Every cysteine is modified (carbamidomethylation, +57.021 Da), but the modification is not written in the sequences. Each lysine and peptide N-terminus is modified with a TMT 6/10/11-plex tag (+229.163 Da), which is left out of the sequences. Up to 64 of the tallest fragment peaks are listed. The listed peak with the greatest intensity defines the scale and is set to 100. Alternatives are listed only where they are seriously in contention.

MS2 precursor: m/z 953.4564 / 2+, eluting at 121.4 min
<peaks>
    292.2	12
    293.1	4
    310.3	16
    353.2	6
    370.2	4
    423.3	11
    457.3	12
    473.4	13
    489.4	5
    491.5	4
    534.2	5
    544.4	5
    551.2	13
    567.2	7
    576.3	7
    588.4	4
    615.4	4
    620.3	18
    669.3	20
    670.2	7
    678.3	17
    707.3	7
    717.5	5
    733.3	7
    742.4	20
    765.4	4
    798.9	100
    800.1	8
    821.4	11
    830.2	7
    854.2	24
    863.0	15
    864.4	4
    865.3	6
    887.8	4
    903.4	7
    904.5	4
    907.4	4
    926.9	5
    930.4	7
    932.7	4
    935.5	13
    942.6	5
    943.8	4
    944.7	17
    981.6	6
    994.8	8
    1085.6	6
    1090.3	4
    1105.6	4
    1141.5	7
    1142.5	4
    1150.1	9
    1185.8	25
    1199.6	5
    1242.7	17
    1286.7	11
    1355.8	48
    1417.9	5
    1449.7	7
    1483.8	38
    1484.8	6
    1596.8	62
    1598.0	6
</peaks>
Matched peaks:
310.3,y2 +QY
423.3,y3 +I
551.2,y4 +Q
765.4,y6 +TL
1085.6,y8 +CC
1199.6,y9 +N
1286.7,y10 +S
1449.7,y11 +Y
457.3,b2 +NI
620.3,b3 +Y
707.3,b4 +S
821.4,b5 +N
981.6,b6 +C
1141.5,b7 +C
1242.7,b8 +T
1355.8,b9 +L
1483.8,b10 +Q
1596.8,b11 +I
292.2,y2-H2O
534.2,y4-NH3
907.4,y7-H2O
944.7,parent-H2O^2
1142.5,b7+i
1484.8,b10+i
1598.0,b11+i
Top hit: NIYSNCCTLQIQY (confident, 99%)
Modified residues: only the fixed ones
Precursor error: +1.0 ppm
Matched intensity: 46%
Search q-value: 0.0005
Protein match: Polypyrimidine tract-binding protein 3 (PAPYR_3350, A0ABQ8USK8)
Taxon: Paratrimastix pyriformis
Measured neutral mass: 1904.898 Da
Cleavage: one end was not made by the enzyme
Order not fixed by the main ion series: N1-I2, Q12-Y13

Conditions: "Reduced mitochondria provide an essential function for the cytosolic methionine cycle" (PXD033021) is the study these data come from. Species: Paratrimastix pyriformis. The sample: material: cells; tmt channels: differential centrifugation subcellular fractions (LOPIT). For digestion, trypsin was used. MS instrument: Orbitrap Fusion | fragmentation: CID. Fragment masses are of low resolution, good to about 0.5 m/z.